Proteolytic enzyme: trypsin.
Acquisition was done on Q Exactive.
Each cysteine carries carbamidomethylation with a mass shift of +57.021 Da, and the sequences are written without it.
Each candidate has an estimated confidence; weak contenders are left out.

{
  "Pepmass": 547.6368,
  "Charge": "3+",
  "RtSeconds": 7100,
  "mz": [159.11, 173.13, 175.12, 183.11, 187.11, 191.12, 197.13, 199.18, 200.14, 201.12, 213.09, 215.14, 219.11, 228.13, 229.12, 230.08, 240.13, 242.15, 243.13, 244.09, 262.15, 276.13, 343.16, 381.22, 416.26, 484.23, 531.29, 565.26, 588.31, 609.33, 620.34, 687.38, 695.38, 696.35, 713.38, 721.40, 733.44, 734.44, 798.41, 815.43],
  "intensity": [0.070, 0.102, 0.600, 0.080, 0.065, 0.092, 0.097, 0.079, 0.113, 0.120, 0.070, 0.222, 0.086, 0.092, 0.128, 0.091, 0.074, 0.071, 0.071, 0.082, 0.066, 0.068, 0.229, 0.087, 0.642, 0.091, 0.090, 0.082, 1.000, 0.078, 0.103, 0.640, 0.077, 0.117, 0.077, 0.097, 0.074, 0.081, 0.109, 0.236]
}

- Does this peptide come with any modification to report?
  Modifications to report: none.

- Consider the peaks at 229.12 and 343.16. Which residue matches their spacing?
  The peaks are 114.04 apart, matching asparagine (N) with residue mass 114.04.

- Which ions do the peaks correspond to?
  y1 at 175.12, y4 at 416.26, y5 at 531.29, y6 at 588.31, y7 at 687.38, y8 at 815.43, b2 at 229.12, b3 at 343.16, b7 at 713.38, y8-NH3 at 798.41, b7-H2O at 695.38, b7-NH3 at 696.35, a2 at 201.12, int(NI-CO) at 200.14, int(NI) at 228.13, int(DN) at 230.08, int(LQ) at 242.15

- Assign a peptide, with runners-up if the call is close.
  IDNIGTVLQVGDGIAR
Estimated confidence: 99%